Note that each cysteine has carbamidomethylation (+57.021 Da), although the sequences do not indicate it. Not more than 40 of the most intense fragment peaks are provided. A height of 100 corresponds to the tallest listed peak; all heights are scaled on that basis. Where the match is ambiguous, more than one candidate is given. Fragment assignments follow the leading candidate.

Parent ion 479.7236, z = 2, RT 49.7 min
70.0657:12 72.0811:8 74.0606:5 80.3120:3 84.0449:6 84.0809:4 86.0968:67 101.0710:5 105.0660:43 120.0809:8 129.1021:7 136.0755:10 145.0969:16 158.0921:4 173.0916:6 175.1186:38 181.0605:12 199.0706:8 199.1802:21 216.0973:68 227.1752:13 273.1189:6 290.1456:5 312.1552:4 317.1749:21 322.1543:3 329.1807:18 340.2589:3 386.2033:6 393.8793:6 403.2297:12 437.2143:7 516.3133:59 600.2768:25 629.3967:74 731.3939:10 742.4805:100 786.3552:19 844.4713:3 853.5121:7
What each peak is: 175.12: y1 +R, 290.15: y2 +D, 437.21: y3 +F, 600.28: y4 +Y, 786.36: y5 +W, 173.09: b2 +TA, 158.09: y1-NH3, 273.12: y2-NH3, 74.06: a1, 145.10: a2, 120.08: immonium F, 136.08: immonium Y
Candidates, best first:
  TAWYFDR - 99%
Molecular formula: C46H59N11O12
Theoretical neutral mass: 957.4345 Da
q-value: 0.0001
Protein's organism: Schistosoma mansoni
Observed mass: 957.433 Da
Probable second peptide in the scan: SQLILLDR [z=2] - 216.10: b2, 329.18: b3, 403.23: y3, 516.31: y4, 629.40: y5, 742.48: y6

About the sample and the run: Sample organism: Schistosoma mansoni. Sample details: material: esophageal fragment of adult worm; time: adult, 45 days after mouse infection. The digesting enzyme was trypsin. Spectra were acquired on Q Exactive HF.